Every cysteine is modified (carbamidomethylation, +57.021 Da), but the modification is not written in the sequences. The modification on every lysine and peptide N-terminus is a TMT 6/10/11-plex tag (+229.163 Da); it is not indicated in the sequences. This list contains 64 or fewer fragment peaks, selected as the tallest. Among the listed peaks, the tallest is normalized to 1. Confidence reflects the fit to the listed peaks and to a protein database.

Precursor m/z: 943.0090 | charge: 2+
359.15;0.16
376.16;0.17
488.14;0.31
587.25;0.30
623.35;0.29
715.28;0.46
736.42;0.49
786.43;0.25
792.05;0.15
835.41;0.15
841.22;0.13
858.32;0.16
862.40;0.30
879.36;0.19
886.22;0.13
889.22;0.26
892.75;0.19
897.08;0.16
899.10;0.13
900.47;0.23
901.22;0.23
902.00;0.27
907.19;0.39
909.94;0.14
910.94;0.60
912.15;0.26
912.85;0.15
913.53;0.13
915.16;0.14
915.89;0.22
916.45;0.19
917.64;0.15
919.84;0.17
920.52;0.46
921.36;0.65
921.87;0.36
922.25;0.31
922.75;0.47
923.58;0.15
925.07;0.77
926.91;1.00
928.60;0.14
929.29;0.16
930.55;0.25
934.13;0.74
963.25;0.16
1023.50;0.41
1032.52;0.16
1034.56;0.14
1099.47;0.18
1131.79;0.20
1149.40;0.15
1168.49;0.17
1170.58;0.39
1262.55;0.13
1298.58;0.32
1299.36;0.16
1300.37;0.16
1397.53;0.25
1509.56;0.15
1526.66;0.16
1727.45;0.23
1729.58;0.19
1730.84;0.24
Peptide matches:
#1 EEVQFTSVLCSK [99%]
Chemical formula: C77[13C]8H139N17[15N]2O26S
Error: -1.8 ppm
Cleavages seen: 9 of 11
Protein match: FHF complex subunit HOOK-interacting protein 2B (Fhip2b, Q80YR2)
Measured neutral mass: 1884.003 Da
Order not fixed by the main ion series: T6-S7, C10-S11
Assigned peaks: 359.15 (b1), 376.16 (y1), 488.14 (b2), 587.25 (b3), 623.35 (y3), 715.28 (b4), 736.42 (y4), 835.41 (y5), 862.40 (b5), 934.13 (prec-H2O^2), 1023.50 (y7), 1032.52 (b7-H2O), 1149.40 (b8), 1170.58 (y8), 1262.55 (b9), 1298.58 (y9), 1509.56 (b11), 1526.66 (y11)

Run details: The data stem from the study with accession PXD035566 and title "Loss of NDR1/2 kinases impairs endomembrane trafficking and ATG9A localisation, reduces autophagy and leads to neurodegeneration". organism=Mus musculus. The study asks how loss of the kinases NDR1 and NDR2 in neurons affects brain proteostasis, endocytosis and autophagy. Hippocampi from five neuron-specific Ndr1/2 double knockout mice and five control littermates at postnatal day 20 were TMT 10-plex labelled and analysed for total proteome and phosphoproteome. Only two runs are deposited: one high-pH fraction of the total proteome acquired with two fragmentation methods. Experimental condition: strain: C57BL/6J background; material: hippocampus; time: postnatal day 20; extract: total proteome (phospho-enrichment flow-through), high-pH reversed-phase fraction; tmt mix: 5 control and 5 Ndr1/2 double knockout hippocampi; fraction: high-pH fraction 4. For digestion, trypsin was used. The instrument in this experiment was Orbitrap Eclipse; ions were fragmented by CID. Expect fragment mass errors of up to 0.5 m/z.